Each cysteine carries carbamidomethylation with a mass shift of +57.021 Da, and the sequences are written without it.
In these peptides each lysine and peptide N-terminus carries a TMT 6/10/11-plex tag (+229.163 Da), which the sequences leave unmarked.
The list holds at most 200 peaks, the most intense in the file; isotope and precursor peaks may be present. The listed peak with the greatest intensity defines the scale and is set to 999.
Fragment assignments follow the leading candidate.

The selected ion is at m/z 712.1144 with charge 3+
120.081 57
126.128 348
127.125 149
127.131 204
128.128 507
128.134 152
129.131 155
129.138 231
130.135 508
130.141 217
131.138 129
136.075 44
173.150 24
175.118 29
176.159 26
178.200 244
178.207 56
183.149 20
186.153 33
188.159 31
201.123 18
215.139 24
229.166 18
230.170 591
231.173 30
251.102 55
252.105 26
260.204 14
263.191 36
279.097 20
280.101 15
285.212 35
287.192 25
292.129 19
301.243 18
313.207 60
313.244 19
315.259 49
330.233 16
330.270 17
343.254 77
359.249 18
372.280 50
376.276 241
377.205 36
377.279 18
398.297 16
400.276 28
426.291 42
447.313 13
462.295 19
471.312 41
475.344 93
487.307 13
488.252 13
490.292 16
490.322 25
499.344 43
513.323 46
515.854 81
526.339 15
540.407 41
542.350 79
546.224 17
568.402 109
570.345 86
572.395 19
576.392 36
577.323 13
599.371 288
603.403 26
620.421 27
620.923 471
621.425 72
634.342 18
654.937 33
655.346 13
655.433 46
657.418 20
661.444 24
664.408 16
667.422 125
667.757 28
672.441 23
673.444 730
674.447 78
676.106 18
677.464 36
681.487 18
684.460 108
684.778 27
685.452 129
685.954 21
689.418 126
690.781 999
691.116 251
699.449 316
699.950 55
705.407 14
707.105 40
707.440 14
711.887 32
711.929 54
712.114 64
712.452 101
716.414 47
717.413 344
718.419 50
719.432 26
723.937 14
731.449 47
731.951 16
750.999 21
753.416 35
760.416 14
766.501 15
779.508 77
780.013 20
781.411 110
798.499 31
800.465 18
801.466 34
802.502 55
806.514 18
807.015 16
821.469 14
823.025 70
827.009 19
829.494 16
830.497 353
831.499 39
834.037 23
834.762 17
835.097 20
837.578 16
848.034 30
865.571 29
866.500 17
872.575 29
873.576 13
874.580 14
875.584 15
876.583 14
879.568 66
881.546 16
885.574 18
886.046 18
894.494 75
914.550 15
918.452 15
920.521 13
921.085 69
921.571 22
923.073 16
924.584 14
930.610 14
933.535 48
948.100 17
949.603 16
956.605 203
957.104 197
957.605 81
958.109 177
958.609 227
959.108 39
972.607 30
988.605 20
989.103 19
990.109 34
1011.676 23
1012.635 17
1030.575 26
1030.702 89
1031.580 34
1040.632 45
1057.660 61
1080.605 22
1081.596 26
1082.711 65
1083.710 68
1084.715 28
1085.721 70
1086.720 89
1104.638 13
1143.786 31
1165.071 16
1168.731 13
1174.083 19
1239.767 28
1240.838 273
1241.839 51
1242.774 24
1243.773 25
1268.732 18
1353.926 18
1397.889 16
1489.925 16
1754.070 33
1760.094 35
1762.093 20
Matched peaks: 690.781 (p-CH4SO+++), 673.444 (y4), 230.170 (cleaved tag), 130.135 (reporter), 128.128 (reporter), 620.923 (y7++), 830.497 (b11++), 126.128 (reporter), 717.413 (b5-CH4SO), 1240.838 (y7), 691.116 (p-CH4SO+++ iso1), 376.276 (y1), 129.138 (reporter), 130.141 (reporter), 127.131 (reporter), 129.131 (reporter), 128.134 (reporter), 127.125 (reporter), 131.138 (reporter), 781.411 (b5), 568.402 (internal-PLK), 712.452 (p+++ iso1), 475.344 (y2), 1030.702 (y5), 570.345 (b4-CH4SO), 515.854 (y5++), 674.447 (y4 iso1), 779.508 (y10++), 894.494 (b6), 621.425 (y7++ iso1), 823.025 (y11++), 879.568 (y12++), 712.114 (p+++), 120.081 (imm(F)), 1241.839 (y7 iso1), 718.419 (b5-CH4SO iso1), 731.449 (b9++), 513.323 (b3-CH4SO), 655.433 (y4-H2O), 1040.632 (b8-CH4SO), 426.291 (b2-CH4SO), 576.392 (y3), 377.205 (b1), 677.464 (y8++), 753.416 (a5), 1143.786 (y6), 231.173 (cleaved tag iso1), 865.571 (internal-PLKPTV), 750.999 (y9++), 780.013 (y10++ iso1), 572.395 (y6++), 462.295 (a2), 292.129 (internal-SGF), 681.487 (internal-IPLK), 359.249 (y1-NH3), 1353.926 (y8), 377.279 (y1 iso1), 634.342 (b4), 866.500 (a6), 1397.889 (b9-CH4SO), 731.951 (b9++ iso1), 490.292 (b2), 766.501 (internal-PLKPT), 1104.638 (b8), 577.323 (b3)
Proposed sequence: M[+15.9949]LSGFIPLKPTVK - 99%
Chemical formula: C92[13C]12H175N18[15N]3O23S | Backbone bonds with an ion: 12 of 12 | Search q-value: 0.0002 | Measured neutral mass: 2133.321 Da

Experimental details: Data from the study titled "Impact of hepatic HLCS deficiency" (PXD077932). Organism of origin: Mus musculus. Sample conditions: run type: fraction series; material: liver; genotype: Hlcs floxed; time: 24 h fasted; tmt mix: eGFP-injected control and iCre-injected Hlcs liver knockout; fraction: 24. Peptides were generated by digestion with trypsin. Instrument used: Orbitrap Fusion Lumos. Fragmentation used: HCD.